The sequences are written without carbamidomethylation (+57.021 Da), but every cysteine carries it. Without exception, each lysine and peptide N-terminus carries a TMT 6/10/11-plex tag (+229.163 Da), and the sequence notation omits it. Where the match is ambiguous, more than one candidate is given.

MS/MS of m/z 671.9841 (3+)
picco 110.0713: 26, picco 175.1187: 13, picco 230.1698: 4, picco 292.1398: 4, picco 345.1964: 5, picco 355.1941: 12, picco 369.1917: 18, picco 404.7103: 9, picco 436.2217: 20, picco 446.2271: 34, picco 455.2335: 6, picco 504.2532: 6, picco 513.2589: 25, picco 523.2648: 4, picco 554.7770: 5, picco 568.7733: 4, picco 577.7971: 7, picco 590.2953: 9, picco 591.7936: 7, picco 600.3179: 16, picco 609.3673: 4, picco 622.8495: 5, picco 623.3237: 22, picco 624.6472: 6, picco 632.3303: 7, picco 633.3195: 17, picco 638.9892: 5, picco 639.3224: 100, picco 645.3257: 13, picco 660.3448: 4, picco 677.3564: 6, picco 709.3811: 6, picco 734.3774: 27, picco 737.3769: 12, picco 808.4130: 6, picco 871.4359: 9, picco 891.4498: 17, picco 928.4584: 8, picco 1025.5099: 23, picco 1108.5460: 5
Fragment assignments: 175.1187 -> y1 +R, 677.3564 -> y7, 734.3774 -> y8 +G, 871.4359 -> y9 +H, 436.2217 -> y9(2+), 928.4584 -> y10 +G, 1025.5099 -> y11 +P, 513.2589 -> y11(2+), 345.1964 -> b1 +D, 600.3179 -> b4 +TPG, 737.3769 -> b5 +H, 369.1917 -> b5(2+), 808.4130 -> b6 +A, 404.7103 -> b6(2+), 504.2532 -> y11-H2O(2+), 1108.5460 -> y12-H3PO4, 554.7770 -> y12-H3PO4(2+), 590.2953 -> y13-H3PO4(2+), 891.4498 -> b7-H3PO4, 446.2271 -> b7-H3PO4(2+), 523.2648 -> b9-H3PO4(2+), 591.7936 -> b10-H3PO4(2+), 709.3811 -> a5, 639.3224 -> precursor-H3PO4(3+), 292.1398 -> int(PGH), 110.0713 -> imm H, 230.1698 -> tag ion
ID: DTPGHAT(ph)PGHGGATSSVR [0.99]
Modified residues: phosphorylation on T7 | Error: +1.8 ppm | Matched intensity: 79% | Bond coverage: 10 of 17 | Source protein: Splicing factor 3B subunit 1 (sf3b1, F1QQZ1) | Location: 283-300 | Observed mass: 2012.930 Da | Residues the ladder does not order: T2-G4, G12-V17

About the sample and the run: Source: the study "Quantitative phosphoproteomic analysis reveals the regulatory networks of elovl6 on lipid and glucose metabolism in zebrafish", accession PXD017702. organism=Danio rerio. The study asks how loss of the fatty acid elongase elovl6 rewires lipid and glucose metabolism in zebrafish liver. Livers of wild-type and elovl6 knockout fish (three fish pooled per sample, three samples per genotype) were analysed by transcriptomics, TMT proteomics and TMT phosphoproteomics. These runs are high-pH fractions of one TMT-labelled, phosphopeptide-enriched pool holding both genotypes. The sample: material: liver; extract: IMAC phosphopeptide enrichment; tmt mix: wild type and elovl6 knockout livers. Peptides were generated by digestion with trypsin. Instrument = Q Exactive Plus; fragmentation = HCD.